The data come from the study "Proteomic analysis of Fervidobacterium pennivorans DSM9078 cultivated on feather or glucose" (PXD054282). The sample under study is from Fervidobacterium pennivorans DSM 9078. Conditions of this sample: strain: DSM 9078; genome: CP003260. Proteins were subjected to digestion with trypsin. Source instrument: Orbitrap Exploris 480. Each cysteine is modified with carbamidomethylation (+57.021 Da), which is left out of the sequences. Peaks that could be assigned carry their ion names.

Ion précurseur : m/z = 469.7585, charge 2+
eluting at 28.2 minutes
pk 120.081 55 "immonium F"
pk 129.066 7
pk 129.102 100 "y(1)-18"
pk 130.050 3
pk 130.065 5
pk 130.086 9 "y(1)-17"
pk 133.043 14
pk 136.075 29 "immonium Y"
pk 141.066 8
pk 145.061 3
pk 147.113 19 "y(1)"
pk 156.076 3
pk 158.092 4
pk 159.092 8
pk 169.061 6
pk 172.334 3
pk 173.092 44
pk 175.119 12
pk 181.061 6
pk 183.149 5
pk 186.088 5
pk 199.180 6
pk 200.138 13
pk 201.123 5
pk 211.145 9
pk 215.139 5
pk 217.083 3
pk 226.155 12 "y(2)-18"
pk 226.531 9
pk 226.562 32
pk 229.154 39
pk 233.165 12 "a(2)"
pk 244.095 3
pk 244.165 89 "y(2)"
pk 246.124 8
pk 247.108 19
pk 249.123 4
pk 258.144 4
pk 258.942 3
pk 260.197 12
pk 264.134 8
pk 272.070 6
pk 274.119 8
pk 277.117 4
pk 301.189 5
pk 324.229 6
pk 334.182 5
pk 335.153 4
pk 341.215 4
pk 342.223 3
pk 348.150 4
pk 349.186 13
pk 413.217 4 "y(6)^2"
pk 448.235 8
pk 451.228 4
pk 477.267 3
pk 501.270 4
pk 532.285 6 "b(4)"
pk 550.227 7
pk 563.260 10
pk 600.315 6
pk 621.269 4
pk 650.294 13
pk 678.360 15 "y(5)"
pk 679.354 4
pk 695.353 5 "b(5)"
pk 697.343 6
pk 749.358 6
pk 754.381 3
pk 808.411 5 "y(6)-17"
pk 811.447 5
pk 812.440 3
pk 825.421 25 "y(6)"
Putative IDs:
1. LFDRYPK (highly likely, 90%)
Modifications: none; Chemical formula: C45H67N11O11; Calculated mass: 937.5022 Da; Precursor mass error: +0.3 ppm; Explained intensity: 45%; Bond coverage: 5 of 6; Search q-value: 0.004; From protein: Metal-dependent enzyme (Ferpe_0513, H9UAV8); Protein's organism: Fervidobacterium pennivorans; Order not shown by the fragments: D3-R4